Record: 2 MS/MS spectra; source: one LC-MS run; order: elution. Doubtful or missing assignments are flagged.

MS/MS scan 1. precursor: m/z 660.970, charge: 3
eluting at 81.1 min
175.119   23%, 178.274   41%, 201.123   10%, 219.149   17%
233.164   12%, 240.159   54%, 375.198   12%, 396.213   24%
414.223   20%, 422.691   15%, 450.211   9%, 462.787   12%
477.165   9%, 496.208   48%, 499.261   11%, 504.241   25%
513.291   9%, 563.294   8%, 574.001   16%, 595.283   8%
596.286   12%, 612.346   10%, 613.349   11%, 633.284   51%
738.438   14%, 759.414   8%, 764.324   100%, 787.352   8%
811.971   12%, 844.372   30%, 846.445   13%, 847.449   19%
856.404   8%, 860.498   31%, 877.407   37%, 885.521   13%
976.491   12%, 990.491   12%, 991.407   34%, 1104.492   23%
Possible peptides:
- (ac)-FQHQGFGM(ox)LLMEEAER (possible)
Neutral mass: 1979.888 Da
Assigned peaks: y1 = 175.119, y3 = 375.198, b7++ = 422.691, b8++ = 496.208, y4 = 504.241, y5 = 633.284, y6 = 764.324, b6 = 787.352, b7 = 844.372, y7 = 877.407, y8 = 990.491, b8 = 991.407, b9 = 1104.492

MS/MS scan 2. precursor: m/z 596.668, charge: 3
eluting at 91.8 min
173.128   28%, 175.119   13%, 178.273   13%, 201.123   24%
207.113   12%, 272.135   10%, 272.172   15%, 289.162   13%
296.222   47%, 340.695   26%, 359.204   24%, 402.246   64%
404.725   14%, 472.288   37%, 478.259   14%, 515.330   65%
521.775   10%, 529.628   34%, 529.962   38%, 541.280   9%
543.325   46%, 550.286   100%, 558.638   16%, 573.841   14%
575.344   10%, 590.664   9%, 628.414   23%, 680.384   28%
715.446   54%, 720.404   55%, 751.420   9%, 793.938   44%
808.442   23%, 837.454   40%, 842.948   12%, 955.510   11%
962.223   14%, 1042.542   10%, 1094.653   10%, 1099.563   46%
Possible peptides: unknown
Neutral mass: 1786.982 Da

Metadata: Peptides were generated by digestion with trypsin. The mass spectrometer was Orbitrap Fusion Lumos.